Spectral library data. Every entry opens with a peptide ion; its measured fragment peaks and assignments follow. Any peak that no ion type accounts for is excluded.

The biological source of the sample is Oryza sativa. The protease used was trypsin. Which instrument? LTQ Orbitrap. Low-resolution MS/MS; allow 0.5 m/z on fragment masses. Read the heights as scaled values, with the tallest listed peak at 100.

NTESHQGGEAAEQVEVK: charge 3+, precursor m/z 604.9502
216.11	7	b2
246.18	12	y2
375.27	14	y3
401.82	4	y7^2
437.09	5	y8^2
470.70	19	b9^2
474.21	16	y4
497.16	39	b10-18^2
506.16	35	b10^2
532.89	75	b11-18^2
541.60	41	b11^2
623.04	9	y12^2
661.45	18	b13-18^2
670.18	22	b13^2
691.51	4	y13^2
697.28	6	b6
711.00	23	b14-18^2
713.30	5	y6-18
719.93	36	b14^2
731.34	44	y6
732.22	4	y6 M+1
734.94	31	y14^2
775.57	30	b15-18^2
784.42	54	b15^2
790.61	18	y15-18^2
799.41	100	y15^2
802.36	49	y7
803.43	5	y7 M+1
824.73	29	b16-18^2
833.93	98	b16^2
873.49	19	y8
940.25	18	b9
994.38	4	b10-17
1002.40	4	y9
1011.34	6	b10
1082.27	4	b11
Conf.: 0.99

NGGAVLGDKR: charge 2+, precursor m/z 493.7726
172.10	3	b2
175.08	10	y1
212.06	3	b3-17
229.10	16	b3
285.23	4	y2-18
300.09	17	b4
303.25	100	y2
379.84	3	y7^2
381.15	5	b5-18
382.13	12	b5-17
383.14	2	b5-17 M+1
399.18	6	b5
400.14	2	b5 M+1
408.29	8	y8^2
436.90	14	y9^2
475.29	29	y4
512.24	4	b6
513.19	2	b6 M+1
552.29	2	b7-17
570.32	2	y5-18
588.36	49	y5
589.45	10	y5 M+1
666.34	4	b8-18
667.26	12	b8-17
668.29	3	b8-17 M+1
684.26	40	b8
685.30	9	b8 M+1
687.46	32	y6
688.58	8	y6 M+1
741.34	3	y7-17
758.54	6	y7
815.53	3	y8
Conf.: 0.99

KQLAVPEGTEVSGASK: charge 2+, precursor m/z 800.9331
352.30	3	b3-18
412.40	2	b8^2
449.28	2	y5
522.33	3	b5-18
523.25	4	b5-17
540.37	24	b5
541.43	2	b5 M+1
737.00	2	y15^2
766.30	4	b7
791.76	2	prec-18^2
835.40	5	y9
1043.39	4	y11-18
1061.43	100	y11
1062.47	16	y11 M+1
1152.53	2	b11
1160.51	12	y12
1161.60	2	y12 M+1
1231.57	10	y13
1232.67	1	y13 M+1
1344.52	11	y14
1345.70	3	y14 M+1
1367.44	3	b14
1472.68	2	y15
Conf.: 0.99

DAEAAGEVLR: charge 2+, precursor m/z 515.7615
159.21	4	a2
175.18	9	y1
187.10	8	b2
288.18	15	y2 or a3
316.19	11	b3
358.32	12	y7^2
369.32	9	y3-18 or b4-18
387.38	30	y3
430.25	4	a5
440.23	9	b5-18
458.25	55	b5
497.11	14	b6-18
506.57	84	prec-18^2
556.32	11	y5-17
573.43	100	y5
574.38	42	y5 M+1
644.29	64	y6 or b7
715.40	55	y7
743.29	9	b8
838.36	4	b9-18
844.57	10	y8
Conf.: 0.99